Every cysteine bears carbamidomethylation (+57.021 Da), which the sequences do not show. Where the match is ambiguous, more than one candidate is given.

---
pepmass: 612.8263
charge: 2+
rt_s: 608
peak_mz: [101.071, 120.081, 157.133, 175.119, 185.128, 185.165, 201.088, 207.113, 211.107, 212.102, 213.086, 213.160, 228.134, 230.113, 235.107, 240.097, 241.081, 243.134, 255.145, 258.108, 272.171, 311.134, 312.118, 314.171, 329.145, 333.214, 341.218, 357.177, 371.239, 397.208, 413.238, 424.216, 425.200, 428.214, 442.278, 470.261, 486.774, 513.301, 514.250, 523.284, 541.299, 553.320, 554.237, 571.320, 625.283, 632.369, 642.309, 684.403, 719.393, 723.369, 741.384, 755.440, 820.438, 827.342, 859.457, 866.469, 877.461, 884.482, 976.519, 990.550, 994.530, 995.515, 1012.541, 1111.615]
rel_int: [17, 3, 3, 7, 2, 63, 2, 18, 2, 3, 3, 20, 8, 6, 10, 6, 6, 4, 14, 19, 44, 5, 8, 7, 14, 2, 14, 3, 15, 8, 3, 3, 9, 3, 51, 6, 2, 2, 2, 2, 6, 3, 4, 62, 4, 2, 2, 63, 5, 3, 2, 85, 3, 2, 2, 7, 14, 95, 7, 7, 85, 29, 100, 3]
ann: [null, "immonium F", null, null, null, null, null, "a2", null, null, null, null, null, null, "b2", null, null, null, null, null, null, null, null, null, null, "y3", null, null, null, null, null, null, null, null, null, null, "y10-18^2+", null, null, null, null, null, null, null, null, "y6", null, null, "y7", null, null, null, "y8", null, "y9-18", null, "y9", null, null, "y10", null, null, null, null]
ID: SFLGTSGELSVK
Match confidence: 90%
Modified residues: none | Theoretical neutral mass: 1223.6398 Da | Precursor error: -1.4 ppm | Matched intensity: 7% | Bonds covered: 6 of 11 | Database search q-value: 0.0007

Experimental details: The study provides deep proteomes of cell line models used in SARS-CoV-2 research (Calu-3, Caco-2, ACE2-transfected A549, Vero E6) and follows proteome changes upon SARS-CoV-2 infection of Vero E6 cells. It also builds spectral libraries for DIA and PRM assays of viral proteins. Protease used: trypsin. Instrument: Orbitrap Fusion Lumos.